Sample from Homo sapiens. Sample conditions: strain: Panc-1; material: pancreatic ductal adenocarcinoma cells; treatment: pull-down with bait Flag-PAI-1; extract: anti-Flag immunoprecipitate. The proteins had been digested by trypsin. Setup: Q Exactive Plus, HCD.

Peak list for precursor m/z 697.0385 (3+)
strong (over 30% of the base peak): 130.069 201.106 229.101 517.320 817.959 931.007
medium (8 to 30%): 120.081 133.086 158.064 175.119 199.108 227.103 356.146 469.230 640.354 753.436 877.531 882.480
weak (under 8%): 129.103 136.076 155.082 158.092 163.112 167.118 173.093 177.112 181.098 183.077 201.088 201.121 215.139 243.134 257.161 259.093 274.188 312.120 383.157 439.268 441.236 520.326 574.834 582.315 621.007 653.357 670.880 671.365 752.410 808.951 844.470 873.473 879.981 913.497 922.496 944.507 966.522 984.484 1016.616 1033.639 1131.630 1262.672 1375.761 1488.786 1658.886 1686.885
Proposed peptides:
1) (+26.02)-MAPEEIIMDRPFLFVVR	fairly confident, 90%
PTMs: an acetaldehyde adduct on the N-terminus
Monoisotopic mass: 2088.0900 Da
Explained intensity: 86%
Source protein: Plasminogen activator inhibitor 1 (SERPINE1, P05121)
Measured neutral mass: 2088.094 Da
Order not fixed by the main ion series: P11-L13, F14-V15
Peak identities: 120.081 immonium F; 130.069 a1; 158.064 b1; 158.092 y1-NH3; 175.119 y1; 199.108 PE-CO internal; 201.106 a2; 215.139 EI-CO internal; 227.103 PE internal; 229.101 b2; 243.134 EI internal; 257.161 y2-NH3; 259.093 EE internal; 274.188 y2; 356.146 PEE internal; 439.268 y7(2+); 469.230 PEEI internal; 517.320 y8(2+); 520.326 y4; 574.834 y9(2+); 582.315 PEEII internal; 621.007 y15(3+); 640.354 y10(2+); 753.436 y12(2+); 808.951 y13-H2O(2+); 817.959 y13(2+); 873.473 y14-H2O(2+); 877.531 y7; 882.480 y14(2+); 922.496 y15-NH3(2+); 931.007 y15(2+); 966.522 y16(2+); 1033.639 y8; 1131.630 y9-NH3; 1262.672 y10-NH3; 1375.761 y11-NH3